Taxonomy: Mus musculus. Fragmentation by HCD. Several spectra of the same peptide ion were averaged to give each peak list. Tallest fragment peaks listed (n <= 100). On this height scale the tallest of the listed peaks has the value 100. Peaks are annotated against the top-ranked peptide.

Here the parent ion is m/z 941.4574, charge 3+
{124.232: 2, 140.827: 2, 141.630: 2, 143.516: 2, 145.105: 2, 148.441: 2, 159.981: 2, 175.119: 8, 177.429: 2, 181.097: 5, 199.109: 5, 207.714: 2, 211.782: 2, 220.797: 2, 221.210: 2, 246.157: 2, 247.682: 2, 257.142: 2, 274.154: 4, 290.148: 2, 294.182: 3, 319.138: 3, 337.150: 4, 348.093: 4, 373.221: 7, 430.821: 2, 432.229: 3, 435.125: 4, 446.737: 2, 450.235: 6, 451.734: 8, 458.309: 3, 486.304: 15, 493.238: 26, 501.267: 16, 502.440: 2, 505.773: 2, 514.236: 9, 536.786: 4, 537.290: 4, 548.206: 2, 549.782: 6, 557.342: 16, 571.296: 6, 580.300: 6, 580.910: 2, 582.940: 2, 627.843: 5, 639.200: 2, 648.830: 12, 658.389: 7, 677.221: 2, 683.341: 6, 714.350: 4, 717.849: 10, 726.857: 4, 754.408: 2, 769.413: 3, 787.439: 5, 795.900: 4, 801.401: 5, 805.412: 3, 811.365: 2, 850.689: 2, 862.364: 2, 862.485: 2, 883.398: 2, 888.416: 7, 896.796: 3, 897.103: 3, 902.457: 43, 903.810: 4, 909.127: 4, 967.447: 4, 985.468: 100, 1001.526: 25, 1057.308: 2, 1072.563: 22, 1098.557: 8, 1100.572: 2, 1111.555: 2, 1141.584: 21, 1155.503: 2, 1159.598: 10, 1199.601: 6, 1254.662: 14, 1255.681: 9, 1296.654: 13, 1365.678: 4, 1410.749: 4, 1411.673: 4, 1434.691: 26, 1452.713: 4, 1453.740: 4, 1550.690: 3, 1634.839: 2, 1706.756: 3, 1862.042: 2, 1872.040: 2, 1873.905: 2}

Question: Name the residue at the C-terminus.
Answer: That is arginine (R).

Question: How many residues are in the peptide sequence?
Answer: A total of 25 residues.

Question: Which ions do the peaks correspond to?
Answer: y1 at 175.12; y2 at 290.15; y4 at 514.24; y6 at 714.35; y8 at 888.42; y9 at 985.47; y9²⁺ at 493.24; y10 at 1098.56; y10²⁺ at 549.78; y11 at 1199.60; y12 at 1296.65; y12²⁺ at 648.83; y14 at 1550.69; b1 at 274.15; b2 at 373.22; b3 at 486.30; b4 at 557.34; b5 at 658.39; b6 at 787.44; b7 at 902.46; b8 at 1001.53; b9 at 1072.56; b10 at 1159.60; y13-H3PO4 at 1365.68; y13-H3PO4²⁺ at 683.34; y14-H3PO4 at 1452.71; y14-H3PO4²⁺ at 726.86; b6-H2O at 769.41; b10-H2O at 1141.58; b11-H2O at 1254.66; a1 at 246.16; a3 at 458.31; prec²⁺ at 1411.67; int(PT-H2O) at 181.10; int(PT) at 199.11; b11-H2O+i at 1255.68; y14-H3PO4+i at 1453.74

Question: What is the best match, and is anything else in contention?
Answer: (+144.10)-EVIATEDVASLSS(+79.97)PTLPSSSLSHDR 98%